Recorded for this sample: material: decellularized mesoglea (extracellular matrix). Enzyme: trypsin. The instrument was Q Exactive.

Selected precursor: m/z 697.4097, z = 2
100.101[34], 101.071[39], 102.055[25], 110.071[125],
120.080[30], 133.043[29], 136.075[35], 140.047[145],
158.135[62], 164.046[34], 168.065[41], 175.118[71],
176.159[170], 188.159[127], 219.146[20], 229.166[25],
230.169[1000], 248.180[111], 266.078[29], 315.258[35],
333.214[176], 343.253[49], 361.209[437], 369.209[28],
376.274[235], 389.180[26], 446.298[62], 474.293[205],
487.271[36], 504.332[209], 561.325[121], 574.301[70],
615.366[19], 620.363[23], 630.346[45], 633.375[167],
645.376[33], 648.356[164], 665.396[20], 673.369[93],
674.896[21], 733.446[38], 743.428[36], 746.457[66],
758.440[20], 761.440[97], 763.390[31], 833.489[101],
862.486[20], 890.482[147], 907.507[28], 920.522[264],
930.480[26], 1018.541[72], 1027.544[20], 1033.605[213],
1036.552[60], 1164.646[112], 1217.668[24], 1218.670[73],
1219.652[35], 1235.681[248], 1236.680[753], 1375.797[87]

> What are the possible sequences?
[TMT6plex]-MISSIEQK[TMT6plex] [almost certain]

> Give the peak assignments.
* 101.07 = imm Q
* 102.06 = imm E
* 230.17 = cleaved tag
* 333.21 = a(1)
* 361.21 = b(1)
* 376.27 = y(1)
* 446.30 = a(2)
* 474.29 = b(2)
* 504.33 = y(2)
* 561.33 = b(3)
* 615.37 = y(3)-H2O
* 620.36 = a(4)
* 630.35 = b(4)-H2O
* 633.38 = y(3)
* 648.36 = b(4)
* 733.45 = a(5)
* 743.43 = b(5)-H2O
* 746.46 = y(4)
* 761.44 = b(5)
* 833.49 = y(5)
* 862.49 = a(6)
* 890.48 = b(6)
* 920.52 = y(6)
* 1018.54 = b(7)
* 1033.61 = y(7)